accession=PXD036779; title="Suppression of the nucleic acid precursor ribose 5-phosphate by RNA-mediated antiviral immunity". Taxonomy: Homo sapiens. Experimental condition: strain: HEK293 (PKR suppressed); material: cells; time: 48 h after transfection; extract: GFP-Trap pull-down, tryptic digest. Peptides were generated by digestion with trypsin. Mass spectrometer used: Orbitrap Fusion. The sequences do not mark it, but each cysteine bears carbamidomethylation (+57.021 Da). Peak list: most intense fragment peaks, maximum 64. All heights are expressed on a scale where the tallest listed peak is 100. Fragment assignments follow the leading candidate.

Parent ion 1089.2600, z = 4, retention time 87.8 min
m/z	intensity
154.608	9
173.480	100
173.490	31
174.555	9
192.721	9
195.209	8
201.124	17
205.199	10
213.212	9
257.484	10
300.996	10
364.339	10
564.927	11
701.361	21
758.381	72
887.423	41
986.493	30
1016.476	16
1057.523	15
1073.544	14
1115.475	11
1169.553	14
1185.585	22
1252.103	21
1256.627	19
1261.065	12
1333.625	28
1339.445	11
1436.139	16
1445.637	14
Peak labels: 701.361 -> y6, 758.381 -> y7 +G, 887.423 -> y8 +E, 986.493 -> y9 +V, 1057.523 -> y10 +A, 1185.585 -> y11 +Q, 1256.627 -> y12 +A, 1436.139 -> b25-NH3 2+
Best hit: EM[Oxidation]QENDASM[Oxidation]RDVVFNYLHATAFQGTPLAQAVEGPSENVR
Confidence in the match: 0.60
Close rivals: none close